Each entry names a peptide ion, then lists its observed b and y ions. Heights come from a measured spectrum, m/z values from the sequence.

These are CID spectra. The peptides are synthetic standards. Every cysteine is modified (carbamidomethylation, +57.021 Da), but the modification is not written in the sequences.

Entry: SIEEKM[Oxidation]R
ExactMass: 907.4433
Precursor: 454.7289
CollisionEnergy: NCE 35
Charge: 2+
productMz: [821.419, 734.339, 708.334, 587.304, 579.292, 459.209, 450.249, 411.213, 367.673, 354.671, 330.166, 322.154, 294.155, 290.150, 201.123, 175.119]
abundance: [1, 4, 100, 3, 43, 4, 7, 13, 1, 36, 10, 21, 1, 2, 29, 6]
label: ["y(6)", "b(6)", "y(5)", "b(5)", "y(4)", "b(4)", "y(3)", "y(6)++", "b(6)++", "y(5)++", "b(3)", "y(2)", "b(5)++", "y(4)++", "b(2)", "y(1)"]

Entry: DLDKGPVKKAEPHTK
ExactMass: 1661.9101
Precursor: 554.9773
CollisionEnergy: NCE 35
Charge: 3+
productMz: [1278.705, 1191.684, 1181.652, 1134.663, 1052.610, 1037.610, 981.573, 938.542, 853.478, 810.447, 774.449, 758.910, 725.383, 717.907, 708.386, 682.352, 660.393, 626.314, 611.315, 596.346, 591.330, 567.835, 529.262, 526.809, 519.309, 491.290, 482.272, 472.240, 469.775, 427.243, 405.727, 385.219, 363.195, 344.145, 341.680, 313.661, 265.134, 248.160, 241.640, 229.118, 193.113]
abundance: [1, 1, 2, 1, 1, 1, 1, 2, 29, 21, 2, 18, 18, 100, 65, 54, 63, 3, 8, 75, 92, 6, 11, 16, 4, 42, 67, 10, 10, 1, 30, 3, 1, 9, 1, 1, 1, 9, 1, 11, 1]
label: ["b(12)", "y(11)", "b(11)", "y(10)", "b(10)", "y(9)", "b(9)", "y(8)", "b(8)", "y(7)", "y(14)++", "b(14)++", "b(7)", "y(13)++", "b(13)++", "y(6)", "y(12)++", "b(6)", "y(5)", "y(11)++", "b(11)++", "y(10)++", "b(5)", "b(10)++", "y(9)++", "b(9)++", "y(4)", "b(4)", "y(8)++", "b(8)++", "y(7)++", "y(3)", "b(7)++", "b(3)", "y(6)++", "b(6)++", "b(5)++", "y(2)", "y(4)++", "b(2)", "y(3)++"]

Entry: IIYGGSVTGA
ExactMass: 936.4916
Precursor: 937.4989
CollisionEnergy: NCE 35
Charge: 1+
productMz: [848.451, 824.415, 791.430, 711.331, 690.382, 591.314, 548.267, 504.282, 491.246, 447.260, 434.225, 390.239, 347.193]
abundance: [38, 3, 63, 100, 68, 14, 23, 9, 6, 2, 2, 1, 4]
label: ["b(9)", "y(9)", "b(8)", "y(8)", "b(7)", "b(6)", "y(7)", "b(5)", "y(6)", "b(4)", "y(5)", "b(3)", "y(4)"]

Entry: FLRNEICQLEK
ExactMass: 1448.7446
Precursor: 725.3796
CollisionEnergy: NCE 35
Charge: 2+
productMz: [1303.646, 1189.599, 1174.604, 1061.520, 1033.498, 933.461, 919.455, 790.413, 773.430, 677.329, 660.346, 652.327, 651.845, 595.303, 587.805, 531.304, 531.263, 517.298, 517.253, 467.234, 417.261, 389.239, 387.219, 276.155, 261.160]
abundance: [81, 3, 100, 71, 27, 29, 10, 39, 80, 48, 54, 14, 6, 17, 17, 38, 38, 26, 26, 4, 17, 21, 4, 16, 3]
label: ["b(10)", "y(9)", "b(9)", "b(8)", "y(8)", "b(7)", "y(7)", "y(6)", "b(6)", "y(5)", "b(5)", "b(10)++", "y(10)++", "y(9)++", "b(9)++", "b(4)", "b(8)++", "y(4)", "y(8)++", "b(7)++", "b(3)", "y(3)", "b(6)++", "y(2)", "b(2)"]

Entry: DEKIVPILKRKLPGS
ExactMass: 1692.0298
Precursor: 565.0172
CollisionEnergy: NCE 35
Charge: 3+
productMz: [1207.788, 1108.720, 1036.640, 1011.667, 908.545, 898.583, 795.461, 794.501, 789.509, 785.499, 724.987, 717.464, 682.377, 660.940, 660.922, 657.404, 604.398, 596.874, 585.324, 554.864, 506.337, 501.303, 486.256, 398.234, 393.253, 373.208, 373.172, 341.692, 329.206, 293.166, 260.124, 251.155, 245.077, 187.090, 163.071]
abundance: [1, 5, 1, 1, 2, 5, 11, 15, 3, 9, 67, 26, 8, 100, 100, 7, 76, 5, 8, 87, 13, 10, 31, 3, 3, 11, 11, 4, 3, 1, 23, 8, 6, 3, 1]
label: ["y(11)", "y(10)", "b(9)", "y(9)", "b(8)", "y(8)", "b(7)", "b(14)++", "y(14)++", "y(7)", "y(13)++", "b(12)++", "b(6)", "y(12)++", "b(11)++", "y(6)", "y(11)++", "b(10)++", "b(5)", "y(10)++", "y(9)++", "y(5)", "b(4)", "b(7)++", "y(7)++", "y(4)", "b(3)", "b(6)++", "y(6)++", "b(5)++", "y(3)", "y(5)++", "b(2)", "b(3)++", "y(2)"]

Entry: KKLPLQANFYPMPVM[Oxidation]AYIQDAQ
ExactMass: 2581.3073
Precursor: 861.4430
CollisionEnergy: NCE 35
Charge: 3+
productMz: [1874.845, 1803.808, 1689.765, 1542.697, 1528.834, 1431.782, 1379.633, 1300.741, 1282.581, 1227.613, 1218.626, 1203.688, 1183.108, 1151.540, 1125.594, 1061.565, 1054.487, 1040.625, 1005.023, 955.419, 923.491, 893.557, 887.973, 814.455, 808.384, 779.514, 764.921, 737.346, 716.394, 708.477, 650.874, 602.348, 580.418, 574.283, 520.816, 461.199, 447.282, 390.261, 370.281, 354.742, 333.140, 257.197]
abundance: [1, 1, 1, 3, 1, 1, 14, 1, 1, 1, 100, 2, 23, 20, 22, 28, 1, 2, 16, 2, 6, 1, 6, 8, 2, 3, 1, 2, 61, 8, 2, 38, 1, 2, 8, 2, 1, 1, 1, 1, 2, 1]
label: ["y(16)", "y(15)", "y(14)", "y(13)", "b(13)", "b(12)", "y(12)", "b(11)", "y(11)", "y(21)++", "b(21)++", "b(10)", "b(20)++", "y(10)", "b(19)++", "b(18)++", "y(9)", "b(9)", "b(17)++", "y(8)", "b(16)++", "b(8)", "b(15)++", "b(14)++", "y(7)", "b(7)", "b(13)++", "y(6)", "b(12)++", "b(6)", "b(11)++", "b(10)++", "b(5)", "y(5)", "b(9)++", "y(4)", "b(8)++", "b(7)++", "b(3)", "b(6)++", "y(3)", "b(2)"]

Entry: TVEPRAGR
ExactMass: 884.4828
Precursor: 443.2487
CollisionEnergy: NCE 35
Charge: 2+
productMz: [784.442, 711.378, 685.374, 654.357, 583.320, 556.331, 459.279, 427.219, 392.725, 356.193, 343.191, 330.166, 303.178, 278.669, 232.140, 230.143, 201.123, 175.119]
abundance: [1, 5, 4, 1, 2, 9, 1, 5, 4, 3, 9, 11, 5, 100, 1, 1, 10, 9]
label: ["y(7)", "b(7)", "y(6)", "b(6)", "b(5)", "y(5)", "y(4)", "b(4)", "y(7)++", "b(7)++", "y(6)++", "b(3)", "y(3)", "y(5)++", "y(2)", "y(4)++", "b(2)", "y(1)"]

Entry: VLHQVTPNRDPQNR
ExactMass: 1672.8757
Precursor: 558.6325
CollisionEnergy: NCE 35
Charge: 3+
productMz: [1196.613, 1160.617, 1097.545, 1045.590, 899.444, 889.489, 787.911, 785.401, 775.446, 750.389, 731.369, 693.368, 678.393, 662.839, 629.339, 629.300, 598.810, 580.812, 577.346, 549.276, 523.299, 514.273, 498.752, 478.277, 450.226, 445.248, 417.220, 393.204, 388.227, 350.219, 339.700, 315.154, 289.176, 289.162, 257.640, 213.160, 209.114, 175.119]
abundance: [1, 1, 1, 1, 1, 1, 3, 1, 1, 6, 70, 1, 4, 100, 2, 2, 35, 19, 9, 21, 8, 70, 9, 11, 1, 1, 1, 1, 1, 21, 1, 1, 1, 1, 1, 3, 1, 1]
label: ["y(10)", "b(10)", "y(9)", "b(9)", "y(7)", "b(8)", "y(13)++", "y(6)", "b(7)", "b(13)++", "y(12)++", "b(12)++", "b(6)", "y(11)++", "b(11)++", "y(5)", "y(10)++", "b(10)++", "b(5)", "y(9)++", "b(9)++", "y(4)", "y(8)++", "b(4)", "y(7)++", "b(8)++", "y(3)", "y(6)++", "b(7)++", "b(3)", "b(6)++", "y(5)++", "b(5)++", "y(2)", "y(4)++", "b(2)", "y(3)++", "y(1)"]

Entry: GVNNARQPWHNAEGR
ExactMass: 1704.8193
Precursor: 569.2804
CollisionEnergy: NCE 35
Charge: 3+
productMz: [1274.614, 1160.571, 1094.513, 1023.512, 966.454, 869.401, 837.433, 775.372, 740.380, 737.850, 718.351, 683.322, 673.329, 661.329, 625.810, 612.321, 580.789, 547.760, 546.263, 512.260, 483.731, 456.220, 435.204, 432.220, 419.220, 385.183, 361.183, 342.165, 306.664, 273.635, 271.140, 232.140, 181.095, 175.119]
abundance: [1, 1, 1, 20, 6, 3, 2, 100, 28, 64, 21, 65, 13, 27, 26, 12, 22, 50, 93, 24, 23, 7, 5, 20, 6, 4, 6, 22, 1, 2, 2, 26, 1, 6]
label: ["b(11)", "b(10)", "y(9)", "b(9)", "y(8)", "y(7)", "b(8)", "y(13)++", "b(7)", "b(13)++", "y(12)++", "y(6)", "b(12)++", "y(11)++", "y(10)++", "b(6)", "b(10)++", "y(9)++", "y(5)", "b(9)++", "y(8)++", "b(5)", "y(7)++", "y(4)", "b(8)++", "b(4)", "y(3)", "y(6)++", "b(6)++", "y(5)++", "b(3)", "y(2)", "y(3)++", "y(1)"]

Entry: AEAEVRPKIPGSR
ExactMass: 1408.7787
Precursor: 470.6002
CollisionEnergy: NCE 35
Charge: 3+
productMz: [994.568, 881.484, 754.457, 753.389, 669.878, 657.404, 656.336, 618.341, 605.357, 574.825, 569.838, 546.314, 529.309, 505.317, 500.235, 497.788, 455.783, 441.246, 416.225, 401.167, 377.732, 377.198, 328.672, 319.172, 272.124, 265.158, 262.151, 208.616, 201.087, 175.119]
abundance: [2, 1, 1, 1, 3, 1, 1, 1, 100, 1, 8, 1, 1, 11, 1, 6, 4, 6, 14, 1, 1, 1, 1, 1, 2, 1, 1, 5, 11, 1]
label: ["b(9)", "b(8)", "y(7)", "b(7)", "y(12)++", "y(6)", "b(6)", "b(12)++", "y(11)++", "b(11)++", "y(10)++", "b(10)++", "y(5)", "y(9)++", "b(5)", "b(9)++", "y(8)++", "b(8)++", "y(4)", "b(4)", "y(7)++", "b(7)++", "b(6)++", "y(3)", "b(3)", "y(5)++", "y(2)", "y(4)++", "b(2)", "y(1)"]

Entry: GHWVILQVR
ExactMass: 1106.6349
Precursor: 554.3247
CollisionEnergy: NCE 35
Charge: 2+
productMz: [933.531, 913.562, 834.462, 727.482, 706.404, 628.414, 593.319, 525.814, 515.330, 480.235, 457.285, 402.246, 381.167, 364.245, 297.163, 274.187, 258.169, 195.088, 175.119]
abundance: [6, 100, 6, 60, 12, 39, 17, 5, 25, 22, 1, 15, 44, 1, 1, 4, 1, 35, 2]
label: ["b(8)", "y(7)", "b(7)", "y(6)", "b(6)", "y(5)", "b(5)", "y(8)++", "y(4)", "b(4)", "y(7)++", "y(3)", "b(3)", "y(6)++", "b(5)++", "y(2)", "y(4)++", "b(2)", "y(1)"]